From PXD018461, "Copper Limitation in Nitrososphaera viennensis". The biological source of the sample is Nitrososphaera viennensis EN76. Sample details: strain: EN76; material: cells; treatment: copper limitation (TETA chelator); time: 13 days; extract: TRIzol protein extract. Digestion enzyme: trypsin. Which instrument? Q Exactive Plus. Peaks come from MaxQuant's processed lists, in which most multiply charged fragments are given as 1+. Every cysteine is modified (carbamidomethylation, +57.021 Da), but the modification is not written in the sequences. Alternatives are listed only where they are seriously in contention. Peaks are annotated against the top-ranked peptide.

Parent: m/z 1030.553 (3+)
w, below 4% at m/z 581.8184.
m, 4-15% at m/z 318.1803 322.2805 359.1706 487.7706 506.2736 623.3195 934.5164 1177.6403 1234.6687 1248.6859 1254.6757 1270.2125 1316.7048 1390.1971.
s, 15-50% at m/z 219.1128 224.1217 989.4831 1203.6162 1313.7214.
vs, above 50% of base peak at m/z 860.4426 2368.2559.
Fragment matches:
- 506.2736: y4
- 860.4426: y7 +PAW
- 989.4831: y8 +E
- 1203.6162: y10 +TI
- 1316.7048: y11 +I
- 2368.2559: y21
- 219.1128: b2 +FA
- 318.1803: b3 +V
- 623.3195: b6 +FSA
Best match: FAVFSAVASLVRPGEEIITIEPAWPAYR
Assignment confidence: 90%
Formula: C146H221N35O39
Calculated monoisotopic mass: 3088.6386 Da
Explained intensity: 72%
Cleavages seen: 9 of 27
Protein: Aminotransferase (aspC, A0A060HHE7)
Observed mass: 3088.637 Da